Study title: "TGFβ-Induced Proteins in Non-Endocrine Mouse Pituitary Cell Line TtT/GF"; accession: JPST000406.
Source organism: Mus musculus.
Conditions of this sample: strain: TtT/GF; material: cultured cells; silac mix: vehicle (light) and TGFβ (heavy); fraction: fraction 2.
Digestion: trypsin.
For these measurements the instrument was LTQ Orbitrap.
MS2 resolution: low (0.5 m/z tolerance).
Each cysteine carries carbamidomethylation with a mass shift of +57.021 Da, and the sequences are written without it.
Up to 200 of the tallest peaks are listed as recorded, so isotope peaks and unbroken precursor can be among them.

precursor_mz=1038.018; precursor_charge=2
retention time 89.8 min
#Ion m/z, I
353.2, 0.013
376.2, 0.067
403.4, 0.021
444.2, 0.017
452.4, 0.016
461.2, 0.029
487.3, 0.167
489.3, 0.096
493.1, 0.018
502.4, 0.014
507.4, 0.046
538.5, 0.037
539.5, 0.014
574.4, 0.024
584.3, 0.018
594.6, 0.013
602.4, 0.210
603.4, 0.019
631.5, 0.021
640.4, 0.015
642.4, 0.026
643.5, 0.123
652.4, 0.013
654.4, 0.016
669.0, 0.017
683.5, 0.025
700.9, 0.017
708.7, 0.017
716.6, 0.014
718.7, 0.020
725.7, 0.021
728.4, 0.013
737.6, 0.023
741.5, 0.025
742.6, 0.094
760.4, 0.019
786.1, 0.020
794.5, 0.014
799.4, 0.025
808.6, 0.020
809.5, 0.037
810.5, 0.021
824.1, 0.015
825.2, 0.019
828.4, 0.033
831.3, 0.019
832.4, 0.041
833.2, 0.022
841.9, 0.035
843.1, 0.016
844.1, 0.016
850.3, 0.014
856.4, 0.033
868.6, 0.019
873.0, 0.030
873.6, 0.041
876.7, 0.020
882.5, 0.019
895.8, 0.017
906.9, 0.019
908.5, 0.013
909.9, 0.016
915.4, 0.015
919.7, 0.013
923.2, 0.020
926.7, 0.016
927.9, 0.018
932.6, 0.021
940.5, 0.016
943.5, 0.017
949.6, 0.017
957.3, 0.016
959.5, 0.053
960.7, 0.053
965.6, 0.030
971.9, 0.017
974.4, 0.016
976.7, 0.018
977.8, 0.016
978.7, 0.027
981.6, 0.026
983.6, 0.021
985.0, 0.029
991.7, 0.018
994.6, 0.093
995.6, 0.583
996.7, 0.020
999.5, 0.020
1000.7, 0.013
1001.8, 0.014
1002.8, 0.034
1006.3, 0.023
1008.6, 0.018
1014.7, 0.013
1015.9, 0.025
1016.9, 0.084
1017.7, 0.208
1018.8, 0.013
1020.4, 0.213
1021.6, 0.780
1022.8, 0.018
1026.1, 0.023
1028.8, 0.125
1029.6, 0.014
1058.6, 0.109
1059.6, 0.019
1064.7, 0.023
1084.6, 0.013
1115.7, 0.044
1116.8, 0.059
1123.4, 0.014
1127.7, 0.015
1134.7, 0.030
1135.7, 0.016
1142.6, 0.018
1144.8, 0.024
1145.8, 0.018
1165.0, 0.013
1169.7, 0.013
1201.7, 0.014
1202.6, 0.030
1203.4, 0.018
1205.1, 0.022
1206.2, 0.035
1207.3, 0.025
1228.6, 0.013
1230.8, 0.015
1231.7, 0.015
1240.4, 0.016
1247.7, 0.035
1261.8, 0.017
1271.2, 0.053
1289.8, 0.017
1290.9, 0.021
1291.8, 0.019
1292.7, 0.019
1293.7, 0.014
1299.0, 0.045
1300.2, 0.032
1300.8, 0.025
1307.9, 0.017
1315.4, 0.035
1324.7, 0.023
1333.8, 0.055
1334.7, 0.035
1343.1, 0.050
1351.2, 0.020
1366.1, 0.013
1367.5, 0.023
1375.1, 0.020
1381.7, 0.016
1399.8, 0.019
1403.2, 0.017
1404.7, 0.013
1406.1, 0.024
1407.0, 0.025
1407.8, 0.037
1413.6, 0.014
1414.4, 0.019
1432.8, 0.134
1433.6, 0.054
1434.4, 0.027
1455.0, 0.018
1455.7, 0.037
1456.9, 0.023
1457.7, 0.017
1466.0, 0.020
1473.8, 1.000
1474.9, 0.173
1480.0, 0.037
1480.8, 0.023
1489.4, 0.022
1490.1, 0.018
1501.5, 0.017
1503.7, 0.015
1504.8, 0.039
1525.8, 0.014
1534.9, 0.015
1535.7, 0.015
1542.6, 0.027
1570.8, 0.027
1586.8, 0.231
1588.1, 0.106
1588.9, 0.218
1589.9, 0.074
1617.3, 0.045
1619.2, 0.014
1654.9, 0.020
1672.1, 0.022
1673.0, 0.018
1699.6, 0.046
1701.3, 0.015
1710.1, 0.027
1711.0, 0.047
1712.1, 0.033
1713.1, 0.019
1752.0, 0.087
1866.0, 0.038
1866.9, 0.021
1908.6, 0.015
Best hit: DM[Oxidation]IILPEMVGSMVGVYNGK[Label:13C(6)]
Assignment confidence: almost certain
Alternative assignments: nothing close
Calculated mass: 2074.0244 Da | Source protein: Small ribosomal subunit protein uS19 (Rps15, P62843) | Location: 82-100 | Organism: Mus musculus | Neutral mass: 2074.021 Da | Order not fixed by the main ion series: D1-I3, P6-E7, G14-V15, G18-K19
Assigned peaks: 376.2 (b3+); 487.3 (y4+); 489.3 (b4+); 574.4 (a5+); 602.4 (b5+); 603.4 (b5+ iso1); 643.5 (y6+); 742.6 (y7+); 828.4 (b7+); 873.6 (y8+); 959.5 (b8+); 960.7 (y9+); 999.5 (y10-H2O+); 1000.7 (y10-H2O+ iso1); 1017.7 (y10+); 1018.8 (y10+ iso1); 1028.8 (parent-H2O++); 1058.6 (b9+); 1059.6 (b9+ iso1); 1115.7 (b10+); 1116.8 (y11+); 1202.6 (b11+); 1203.4 (b11+ iso1); 1247.7 (y12+); 1333.8 (b12+); 1334.7 (b12+ iso1); 1432.8 (b13+); 1433.6 (b13+ iso1); 1473.8 (y14+); 1474.9 (y14+ iso1); 1570.8 (b15-H2O+); 1586.8 (y15+); 1588.9 (b15+); 1589.9 (b15+ iso1); 1752.0 (b16+); 1866.0 (b17+); 1866.9 (b17+ iso1)